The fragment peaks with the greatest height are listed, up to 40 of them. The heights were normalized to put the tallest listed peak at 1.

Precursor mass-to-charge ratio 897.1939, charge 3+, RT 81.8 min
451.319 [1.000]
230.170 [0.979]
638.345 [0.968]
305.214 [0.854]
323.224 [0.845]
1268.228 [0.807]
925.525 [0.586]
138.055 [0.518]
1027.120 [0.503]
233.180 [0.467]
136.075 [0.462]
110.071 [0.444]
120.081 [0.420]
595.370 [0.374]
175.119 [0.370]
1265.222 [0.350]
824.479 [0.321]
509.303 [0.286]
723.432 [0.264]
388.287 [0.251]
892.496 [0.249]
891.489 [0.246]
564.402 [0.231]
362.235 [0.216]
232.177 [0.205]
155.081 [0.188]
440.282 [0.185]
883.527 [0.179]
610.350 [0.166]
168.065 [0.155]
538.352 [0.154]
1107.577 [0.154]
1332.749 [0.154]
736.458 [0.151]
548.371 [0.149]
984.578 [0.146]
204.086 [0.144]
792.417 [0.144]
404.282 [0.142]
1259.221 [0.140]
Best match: (tmtpro)-GFEPGVTNILK(tmtpro)TTQGSK(tmtpro)
Confidence: almost certain, 99%
Other candidates: none
PTMs: a TMTpro tag on the N-terminus, a TMTpro tag on K11 and a TMTpro tag on K17
Elemental formula: C102[13C]21H204N24[15N]6O35
Calculated monoisotopic mass: 2688.5632 Da
Mass error: -1.2 ppm
Matched intensity: 44%
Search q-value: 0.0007
From protein: Periostin (POSTN, Q15063)
Species: Homo sapiens
Measured neutral mass: 2688.560 Da
Residues whose order the peaks leave open: P4-G5, T7-L10
Ion assignments:
451.319 → y1 +K(tmtpro)
538.352 → y2 +S
595.370 → y3 +G
723.432 → y4 +Q
824.479 → y5 +T
925.525 → y6 +T
362.235 → b1 +(tmtpro)-G
509.303 → b2 +F
638.345 → b3 +E
792.417 → b5 +PG
891.489 → b6 +V
1332.749 → b10
610.350 → a3
120.081 → imm. F
305.214 → whole tag
892.496 → b6 iso1

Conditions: This one is from Homo sapiens. The protease here was trypsin. Acquisition details: instrument Orbitrap Exploris 480, fragmentation HCD.